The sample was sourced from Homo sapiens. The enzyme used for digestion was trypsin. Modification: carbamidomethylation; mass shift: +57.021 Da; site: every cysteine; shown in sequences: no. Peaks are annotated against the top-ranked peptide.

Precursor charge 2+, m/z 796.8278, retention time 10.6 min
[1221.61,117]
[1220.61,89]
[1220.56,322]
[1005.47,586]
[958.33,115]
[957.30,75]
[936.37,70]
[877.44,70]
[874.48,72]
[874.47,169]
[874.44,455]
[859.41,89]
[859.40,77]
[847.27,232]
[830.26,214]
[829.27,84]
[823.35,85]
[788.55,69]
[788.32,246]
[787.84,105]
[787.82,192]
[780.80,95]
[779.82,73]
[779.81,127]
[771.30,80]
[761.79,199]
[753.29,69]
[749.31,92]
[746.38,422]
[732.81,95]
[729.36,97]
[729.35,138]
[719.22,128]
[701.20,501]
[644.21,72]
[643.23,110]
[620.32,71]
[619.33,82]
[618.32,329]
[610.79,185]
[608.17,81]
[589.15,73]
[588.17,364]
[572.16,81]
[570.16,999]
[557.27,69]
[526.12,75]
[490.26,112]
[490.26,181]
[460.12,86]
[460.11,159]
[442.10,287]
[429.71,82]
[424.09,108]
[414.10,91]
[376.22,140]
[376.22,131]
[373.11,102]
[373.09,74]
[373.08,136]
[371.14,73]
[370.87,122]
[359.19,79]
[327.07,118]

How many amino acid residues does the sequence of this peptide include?
The peptide is 12 residues long.

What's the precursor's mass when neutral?
A neutral mass of 1591.641 Da follows from (m/z − 1.00728) × 2.

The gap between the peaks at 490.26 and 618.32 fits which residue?
That is a gap of 128.06, so it matches glutamine (Q) (residue mass 128.06).

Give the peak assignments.
376.22 = y3 +TQK; 490.26 = y4 +N; 618.32 = y5 +Q; 746.38 = y6 +Q; 874.44 = y7 +Q; 1005.47 = y8 +M; 1220.56 = y10 +SQ; 610.79 = y10++; 373.08 = b2 +EY[Phospho]; 460.11 = b3 +S; 588.17 = b4 +Q; 719.22 = b5 +M; 847.27 = b6 +Q; 359.19 = y3-NH3; 729.35 = y6-NH3; 442.10 = b3-H2O; 570.16 = b4-H2O; 701.20 = b5-H2O; 829.27 = b6-H2O; 957.30 = b7-H2O; 787.82 = p-H2O++; 788.32 = p-NH3++

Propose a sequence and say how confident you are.
EY[Phospho]SQMQQQNTQK
Certainty: almost certain

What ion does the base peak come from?
m/z 570.16 is b4-H2O: the first 4 residues (EYSQ), charge 1+ after loss of water.

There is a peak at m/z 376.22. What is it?
That's y3 at m/z 376.22, in other words the last 3 residues (TQK), charge 1+.

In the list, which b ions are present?
b2, b3, b4, b5 and b6.